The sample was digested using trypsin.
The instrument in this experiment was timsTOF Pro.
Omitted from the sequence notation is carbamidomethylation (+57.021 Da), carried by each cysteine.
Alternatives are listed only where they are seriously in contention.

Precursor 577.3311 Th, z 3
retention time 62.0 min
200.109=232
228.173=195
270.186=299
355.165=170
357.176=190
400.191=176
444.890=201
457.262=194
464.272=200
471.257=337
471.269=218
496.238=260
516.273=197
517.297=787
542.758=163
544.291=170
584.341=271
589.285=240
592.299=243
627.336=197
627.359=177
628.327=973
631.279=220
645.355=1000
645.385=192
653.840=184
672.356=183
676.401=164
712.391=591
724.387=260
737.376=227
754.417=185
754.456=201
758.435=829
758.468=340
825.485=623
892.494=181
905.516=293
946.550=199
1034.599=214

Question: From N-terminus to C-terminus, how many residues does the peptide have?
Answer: 15 residues in total.

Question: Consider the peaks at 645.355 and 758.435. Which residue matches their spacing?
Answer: Peak-to-peak difference 113.080; matches leucine or isoleucine (L/I), residue mass 113.084.

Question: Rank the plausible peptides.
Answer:
1) VKNEIIGAFIQELQK (confident)

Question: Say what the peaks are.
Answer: 228.173 -> b(2)+; 357.176 -> internal NEI; 471.257 -> b(4)+; 517.297 -> y(4)+; 584.341 -> b(5)+; 627.336 -> y(5)-H2O+; 628.327 -> y(5)-NH3+; 645.355 -> y(5)+; 754.456 -> b(7)+; 758.435 -> y(6)+; 825.485 -> b(8)+; 905.516 -> y(7)+

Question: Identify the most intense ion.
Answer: Peak at m/z 645.355, assigned y(5)+: the last 5 residues (QELQK), charge 1+.

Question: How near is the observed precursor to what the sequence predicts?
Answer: m/z (calc) = 577.3331; error = -3.4 ppm.

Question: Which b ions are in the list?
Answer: b2, b4, b5, b7 and b8.